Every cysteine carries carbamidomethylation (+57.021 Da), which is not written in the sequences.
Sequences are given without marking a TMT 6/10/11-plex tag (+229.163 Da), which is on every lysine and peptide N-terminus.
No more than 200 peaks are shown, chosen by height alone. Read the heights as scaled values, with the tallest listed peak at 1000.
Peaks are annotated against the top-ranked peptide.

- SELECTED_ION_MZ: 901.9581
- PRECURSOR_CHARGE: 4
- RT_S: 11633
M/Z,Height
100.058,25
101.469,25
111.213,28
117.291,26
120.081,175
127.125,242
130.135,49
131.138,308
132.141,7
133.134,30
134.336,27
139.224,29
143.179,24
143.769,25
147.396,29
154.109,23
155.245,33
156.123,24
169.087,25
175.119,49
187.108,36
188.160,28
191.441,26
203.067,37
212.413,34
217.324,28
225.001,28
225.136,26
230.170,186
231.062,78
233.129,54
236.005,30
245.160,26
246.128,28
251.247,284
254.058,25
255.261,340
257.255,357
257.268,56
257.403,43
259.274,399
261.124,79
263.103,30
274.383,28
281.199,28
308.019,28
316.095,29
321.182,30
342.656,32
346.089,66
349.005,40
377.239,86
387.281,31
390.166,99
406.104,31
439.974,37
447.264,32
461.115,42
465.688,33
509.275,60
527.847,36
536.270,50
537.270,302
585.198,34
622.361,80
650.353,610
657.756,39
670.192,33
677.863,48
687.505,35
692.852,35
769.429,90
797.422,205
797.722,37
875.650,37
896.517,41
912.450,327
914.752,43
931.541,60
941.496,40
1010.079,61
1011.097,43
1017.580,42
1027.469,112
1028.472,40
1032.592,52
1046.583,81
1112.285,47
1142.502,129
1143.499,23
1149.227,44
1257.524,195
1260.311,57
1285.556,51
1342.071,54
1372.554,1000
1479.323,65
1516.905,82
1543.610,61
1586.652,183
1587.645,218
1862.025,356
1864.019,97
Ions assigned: 175.119 (y1) | 1046.583 (y6) | 1010.079 (y12^2+) | 377.239 (b1) | 537.270 (b2) | 650.353 (b3) | 797.422 (b4) | 912.450 (b5) | 1027.469 (b6) | 1142.502 (b7) | 1257.524 (b8) | 1372.554 (b9) | 1586.652 (b11) | 509.275 (a2) | 622.361 (a3) | 769.429 (a4) | 203.067 (int. DD-CO) | 231.062 (int. DD) | 233.129 (int. PY-CO) | 261.124 (int. PY) | 263.103 (int. FD) | 346.089 (int. DDD) | 390.166 (int. PYE) | 461.115 (int. DDDD) | 120.081 (imm. F) | 230.170 (cleaved tag) | 127.125 (reporter) | 130.135 (reporter) | 131.138 (reporter) | 132.141 (reporter M+1) | 1028.472 (b6 M+1) | 1143.499 (b7 M+1) | 1587.645 (b11 M+1)
Putative peptide: FCLFDDDDDVDPYEILKQEEQKR
Posterior probability: 99%
Modified residues: only the fixed ones
Calculated mass: 3603.8012 Da
Cleavages seen: 12 of 22
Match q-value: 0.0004
Taxon: Mytilus galloprovincialis

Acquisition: Sampled organism(s): Mytilus galloprovincialis. Conditions of this sample: run type: fraction series; material: gills; mixed conditions: control, solvent control (acetone) and TDCPP 10 µg/L at 7 and 28 days; extract: high pH reversed-phase peptide fraction; fraction: fraction 5. The digesting enzyme was trypsin. Which instrument? LTQ Orbitrap Elite.